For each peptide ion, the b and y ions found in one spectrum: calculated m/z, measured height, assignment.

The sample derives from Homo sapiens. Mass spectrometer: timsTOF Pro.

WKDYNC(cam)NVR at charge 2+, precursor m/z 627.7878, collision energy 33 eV
- [315.18, 228] [b2]
- [388.23, 269] [y3]
- [430.21, 140] [b3]
- [548.26, 205] [y4]
- [593.27, 205] [b4]
- [662.30, 218] [y5]
- [825.37, 254] [y6]
- [867.35, 261] [b6]
- [940.39, 999] [y7]
- [1068.49, 157] [y8]
- [1080.46, 117] [b8]

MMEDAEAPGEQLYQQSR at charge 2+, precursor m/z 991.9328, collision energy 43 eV
- [263.09, 411] [b2]
- [390.21, 487] [y3]
- [392.13, 300] [b3]
- [507.16, 415] [b4]
- [518.27, 279] [y4]
- [578.19, 182] [b5]
- [681.33, 487] [y5]
- [707.24, 999] [b6]
- [778.27, 326] [b7]
- [794.42, 364] [y6]
- [875.33, 207] [b8]
- [922.47, 279] [y7]
- [1051.52, 250] [y8]
- [1061.39, 368] [b10]
- [1108.54, 186] [y9]
- [1189.45, 119] [b11]
- [1205.59, 478] [y10]
- [1276.63, 309] [y11]
- [1405.67, 275] [y12]
- [1476.71, 326] [y13]

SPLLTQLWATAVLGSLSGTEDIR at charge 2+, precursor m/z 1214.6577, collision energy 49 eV
- [640.37, 317] [b6]
- [753.45, 281] [b7]
- [777.37, 654] [y7]
- [1034.51, 999] [y10]
- [1182.65, 77] [b11]
- [1394.80, 471] [b13]

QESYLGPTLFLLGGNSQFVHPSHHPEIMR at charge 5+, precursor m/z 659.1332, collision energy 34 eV
- [548.29, 999] [y4]
- [620.80, 808] [y10^2+]
- [621.29, 756] [b5]
- [645.34, 938] [y5]
- [678.31, 504] [b6]
- [782.40, 495] [y6]
- [876.41, 252] [b8]
- [965.46, 756] [y17^2+]
- [989.49, 730] [b9]
- [1022.00, 842] [y18^2+]
- [1136.56, 304] [b10]
- [1143.58, 582] [b21^2+]

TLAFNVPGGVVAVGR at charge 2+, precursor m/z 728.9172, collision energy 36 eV
- [286.18, 473] [b3]
- [402.25, 273] [y4]
- [547.29, 739] [b5]
- [646.36, 433] [b6]
- [714.43, 60] [y8]
- [811.48, 999] [y9]
- [910.55, 606] [y10]
- [1024.59, 60] [y11]
- [1171.66, 619] [y12]

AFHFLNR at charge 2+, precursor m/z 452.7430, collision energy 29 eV
- [289.16, 970] [y2]
- [356.17, 807] [b3]
- [402.25, 797] [y3]
- [503.24, 596] [b4]
- [549.31, 653] [y4]
- [686.37, 999] [y5]

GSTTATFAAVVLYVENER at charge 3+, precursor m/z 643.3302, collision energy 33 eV
- [347.16, 295] [b4]
- [418.19, 615] [b5]
- [418.20, 580] [y3]
- [519.24, 384] [b6]
- [547.25, 438] [y4]
- [646.32, 999] [y5]
- [737.35, 300] [b8]
- [808.38, 487] [b9]
- [809.38, 635] [y6]
- [907.45, 217] [b10]
- [922.46, 517] [y7]
- [1006.52, 384] [b11]
- [1021.53, 350] [y8]
- [1120.60, 409] [y9]
- [1191.64, 221] [y10]
- [1262.67, 44] [y11]

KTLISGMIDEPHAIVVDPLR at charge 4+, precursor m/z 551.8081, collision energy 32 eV
- [343.23, 431] [b3]
- [385.26, 999] [y3]
- [500.28, 274] [y4]
- [543.35, 390] [b5]
- [558.83, 361] [y10^2+]
- [599.35, 556] [y5]
- [600.37, 912] [b6]
- [661.84, 501] [b12^2+]
- [680.86, 493] [y12^2+]
- [697.36, 423] [b13^2+]
- [698.42, 531] [y6]
- [731.41, 299] [b7]
- [737.41, 415] [y13^2+]
- [803.44, 373] [b15^2+]
- [811.50, 95] [y7]
- [844.50, 245] [b8]
- [882.54, 771] [y8]
- [1019.60, 124] [y9]
- [1088.57, 394] [b10]
- [1116.65, 261] [y10]
- [1360.72, 274] [y12]